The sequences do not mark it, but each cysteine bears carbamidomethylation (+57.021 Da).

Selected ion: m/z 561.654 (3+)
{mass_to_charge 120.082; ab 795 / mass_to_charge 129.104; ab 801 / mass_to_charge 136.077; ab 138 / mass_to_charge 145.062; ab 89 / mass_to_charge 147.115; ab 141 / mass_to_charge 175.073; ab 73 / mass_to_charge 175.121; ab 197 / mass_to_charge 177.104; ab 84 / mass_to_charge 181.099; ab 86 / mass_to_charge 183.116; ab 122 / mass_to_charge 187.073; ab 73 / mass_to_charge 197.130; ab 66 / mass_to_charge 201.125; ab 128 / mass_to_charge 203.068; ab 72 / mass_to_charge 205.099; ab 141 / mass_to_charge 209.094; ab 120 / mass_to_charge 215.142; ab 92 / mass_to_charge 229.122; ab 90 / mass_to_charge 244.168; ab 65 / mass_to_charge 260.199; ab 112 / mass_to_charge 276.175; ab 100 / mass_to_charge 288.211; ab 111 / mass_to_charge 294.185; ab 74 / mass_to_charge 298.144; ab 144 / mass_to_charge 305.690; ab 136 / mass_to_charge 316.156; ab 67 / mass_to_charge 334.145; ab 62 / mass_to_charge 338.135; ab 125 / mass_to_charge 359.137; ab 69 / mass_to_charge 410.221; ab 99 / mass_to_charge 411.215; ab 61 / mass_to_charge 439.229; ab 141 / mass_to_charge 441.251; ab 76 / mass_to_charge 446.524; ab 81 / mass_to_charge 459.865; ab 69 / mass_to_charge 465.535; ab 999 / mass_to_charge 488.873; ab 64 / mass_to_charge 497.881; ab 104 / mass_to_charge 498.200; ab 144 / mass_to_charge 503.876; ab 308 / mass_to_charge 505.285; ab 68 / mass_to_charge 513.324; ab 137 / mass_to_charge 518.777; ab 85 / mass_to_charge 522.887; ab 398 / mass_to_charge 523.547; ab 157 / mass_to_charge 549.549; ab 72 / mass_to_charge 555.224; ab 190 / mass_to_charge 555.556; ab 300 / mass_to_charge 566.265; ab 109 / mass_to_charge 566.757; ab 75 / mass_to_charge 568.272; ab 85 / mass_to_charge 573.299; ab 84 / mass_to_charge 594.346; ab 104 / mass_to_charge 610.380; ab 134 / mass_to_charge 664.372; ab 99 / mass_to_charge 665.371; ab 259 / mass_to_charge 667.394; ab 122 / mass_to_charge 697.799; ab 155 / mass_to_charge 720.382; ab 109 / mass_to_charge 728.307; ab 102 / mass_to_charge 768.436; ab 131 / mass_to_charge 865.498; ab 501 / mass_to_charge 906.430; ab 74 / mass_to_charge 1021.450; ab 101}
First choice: FGSGIDIKPGTPPIAGR
Certainty: 0.90
Modifications: none
Formula: C76H123N21O22
Share of listed intensity explained: 22%
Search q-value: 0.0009
Peak annotations: 120.082 -> imm. F, 175.121 -> y(1), 177.104 -> a(2), 205.099 -> b(2), 305.690 -> y(6)^2, 513.324 -> y(5), 610.380 -> y(6), 768.436 -> y(8), 865.498 -> y(9)

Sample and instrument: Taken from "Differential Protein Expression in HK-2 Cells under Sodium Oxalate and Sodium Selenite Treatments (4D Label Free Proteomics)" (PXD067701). Organism: Homo sapiens. The sample: strain: HK-2; material: cells; treatment: sodium oxalate. The protein sample was treated with trypsin for digestion. Run on Q Exactive, fragmented with HCD.